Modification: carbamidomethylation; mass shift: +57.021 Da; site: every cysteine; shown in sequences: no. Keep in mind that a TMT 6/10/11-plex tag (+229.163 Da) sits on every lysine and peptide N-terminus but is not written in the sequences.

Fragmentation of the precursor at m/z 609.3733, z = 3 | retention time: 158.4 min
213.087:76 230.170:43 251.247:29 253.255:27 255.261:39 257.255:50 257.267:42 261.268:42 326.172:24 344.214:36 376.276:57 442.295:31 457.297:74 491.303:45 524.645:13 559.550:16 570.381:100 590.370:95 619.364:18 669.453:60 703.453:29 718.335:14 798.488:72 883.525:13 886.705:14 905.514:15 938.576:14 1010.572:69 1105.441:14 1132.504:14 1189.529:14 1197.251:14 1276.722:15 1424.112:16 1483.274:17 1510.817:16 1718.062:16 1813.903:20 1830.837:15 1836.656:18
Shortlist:
- NLLVEPDLIVDK (confident, 99%)
Mods: only the fixed ones
Chemical formula: C78[13C]8H146N16[15N]2O24
Calculated monoisotopic mass: 1825.0966 Da
Intensity explained: 58%
Cleavages seen: 10 of 11
Stretches of unproven order: P6-D7
Assigned peaks: PD internal 213.087 | tag ion 230.170 | VEP internal 326.172 | b1 344.214 | y1 376.276 | b2 457.297 | y2 491.303 | b3 570.381 | y3 590.370 | b4 669.453 | y4 703.453 | b5 798.488 | b7 1010.572

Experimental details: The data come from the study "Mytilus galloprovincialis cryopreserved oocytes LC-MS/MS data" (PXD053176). Sampled organism(s): Mytilus galloprovincialis. Sample details: material: oocytes; multiplexed conditions: seawater control, DMSO 1.5 M, ethylene glycol 1.5 M, each cryoprotectant with flash freezing or monitored slow freezing; fraction: 4. Protein digestion was performed with trypsin. Data acquired on LTQ Orbitrap Elite.